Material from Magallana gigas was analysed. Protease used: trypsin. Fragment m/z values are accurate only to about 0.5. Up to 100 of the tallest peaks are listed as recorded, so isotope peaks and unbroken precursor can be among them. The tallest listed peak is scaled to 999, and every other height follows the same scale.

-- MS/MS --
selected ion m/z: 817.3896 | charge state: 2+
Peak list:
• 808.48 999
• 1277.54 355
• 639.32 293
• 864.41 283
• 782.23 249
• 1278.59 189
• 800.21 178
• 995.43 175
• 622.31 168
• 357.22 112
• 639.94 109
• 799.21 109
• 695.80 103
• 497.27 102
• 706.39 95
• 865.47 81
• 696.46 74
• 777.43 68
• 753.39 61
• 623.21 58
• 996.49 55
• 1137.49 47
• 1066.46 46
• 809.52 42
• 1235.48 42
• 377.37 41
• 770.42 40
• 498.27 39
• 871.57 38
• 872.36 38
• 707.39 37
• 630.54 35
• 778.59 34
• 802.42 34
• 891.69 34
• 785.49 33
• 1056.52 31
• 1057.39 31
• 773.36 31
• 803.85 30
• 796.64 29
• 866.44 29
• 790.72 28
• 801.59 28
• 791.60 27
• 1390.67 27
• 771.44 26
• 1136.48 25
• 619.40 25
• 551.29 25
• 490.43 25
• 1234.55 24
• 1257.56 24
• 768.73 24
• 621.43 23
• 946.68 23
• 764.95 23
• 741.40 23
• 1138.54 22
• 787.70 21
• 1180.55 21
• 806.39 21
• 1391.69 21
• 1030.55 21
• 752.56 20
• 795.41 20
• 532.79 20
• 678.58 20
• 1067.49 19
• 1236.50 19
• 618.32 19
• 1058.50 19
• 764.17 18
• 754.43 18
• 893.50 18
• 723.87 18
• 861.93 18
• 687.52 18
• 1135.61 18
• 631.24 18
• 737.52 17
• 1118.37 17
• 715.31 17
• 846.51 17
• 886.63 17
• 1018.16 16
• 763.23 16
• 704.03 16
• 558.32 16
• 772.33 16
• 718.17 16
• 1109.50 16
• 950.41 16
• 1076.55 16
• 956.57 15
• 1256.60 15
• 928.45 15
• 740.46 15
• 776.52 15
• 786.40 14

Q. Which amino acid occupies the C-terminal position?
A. Lysine, written K.

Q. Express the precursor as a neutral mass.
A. The value is 1632.765 Da, the product of (m/z − 1.00728) and 2.

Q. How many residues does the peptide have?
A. The peptide is 15 residues long.

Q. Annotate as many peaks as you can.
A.
808.48: prec-H2O++
1277.54: y12+
639.32: b6+
864.41: y8+
1278.59: y12+ isotope
995.43: y9+
622.31: b6-NH3+
357.22: b3+
695.80: y13++
706.39: y6+
865.47: y8+ isotope
777.43: y7+
623.21: b6-NH3+ isotope
996.49: y9+ isotope
1066.46: y10+
770.42: b7+
707.39: y6+ isotope
778.59: y7+ isotope
1390.67: y13+
619.40: y5+
551.29: b5-NH3+
490.43: y4+
1257.56: b12+
621.43: b6-H2O+
1180.55: y11+
1391.69: y13+ isotope
1067.49: y10+ isotope

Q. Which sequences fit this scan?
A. {"QDLPNAMSASEITEK": "99%"}